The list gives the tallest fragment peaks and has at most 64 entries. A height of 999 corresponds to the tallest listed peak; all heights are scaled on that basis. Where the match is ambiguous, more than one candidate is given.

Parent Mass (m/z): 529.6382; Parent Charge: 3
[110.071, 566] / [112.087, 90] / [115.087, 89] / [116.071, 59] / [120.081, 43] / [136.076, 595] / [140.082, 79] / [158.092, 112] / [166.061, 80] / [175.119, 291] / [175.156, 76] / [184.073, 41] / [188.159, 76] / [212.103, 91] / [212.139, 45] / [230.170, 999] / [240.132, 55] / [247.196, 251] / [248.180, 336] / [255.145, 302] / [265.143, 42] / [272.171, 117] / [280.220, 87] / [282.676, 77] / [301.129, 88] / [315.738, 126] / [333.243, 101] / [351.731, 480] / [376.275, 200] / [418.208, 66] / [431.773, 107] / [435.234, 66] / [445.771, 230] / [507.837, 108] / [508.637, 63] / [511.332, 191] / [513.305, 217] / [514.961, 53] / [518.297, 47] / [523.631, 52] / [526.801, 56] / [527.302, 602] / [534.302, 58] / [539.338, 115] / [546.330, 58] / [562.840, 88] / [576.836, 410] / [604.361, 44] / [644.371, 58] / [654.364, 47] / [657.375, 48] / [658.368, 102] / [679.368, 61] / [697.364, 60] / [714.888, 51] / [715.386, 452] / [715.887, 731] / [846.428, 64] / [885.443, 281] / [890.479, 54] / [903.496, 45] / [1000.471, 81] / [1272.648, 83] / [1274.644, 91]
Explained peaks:
175.119 y1
272.171 y2
435.234 y3
534.302 y4
697.364 y5
885.443 y7
1000.471 y8
351.731 b2++
445.771 b4++
527.302 b5++
576.836 b6++
658.368 b7++
158.092 y1-NH3
255.145 y2-NH3
418.208 y3-NH3
518.297 b5-H2O++
523.631 precursor-H2O+++
112.087 Imm-R-NH3
136.076 Imm-Y
230.170 tag ion
Shortlist: {"(+229.16)-K(+229.16)DSTYVYPR": 0.99}
PTMs: a TMT 6/10/11-plex tag on the N-terminus and a TMT 6/10/11-plex tag on K1
Molecular formula: C67[13C]8H117N15[15N]2O20
Theoretical neutral mass: 1585.8870 Da
Precursor error: +3.6 ppm
Share of listed intensity explained: 48%
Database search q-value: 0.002
Protein's organism: Plasmodium falciparum
Measured neutral mass: 1585.893 Da
Residues whose order the peaks leave open: S3-T4

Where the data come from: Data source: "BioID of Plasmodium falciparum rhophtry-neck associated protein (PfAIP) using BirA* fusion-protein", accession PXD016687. Sample origin: Plasmodium falciparum. Recorded for this sample: material: schizont-infected erythrocytes; genotype: PfAIP-2xFKBP-GFP with mCherry-FRB-BirA* ligase; extract: streptavidin enrichment of biotinylated proteins; method: TMT labelling, nanoLC-MS/MS Q Exactive Plus, positive DDA; mixed samples: rapalog-treated and untreated. Peptides were produced with trypsin as the protease.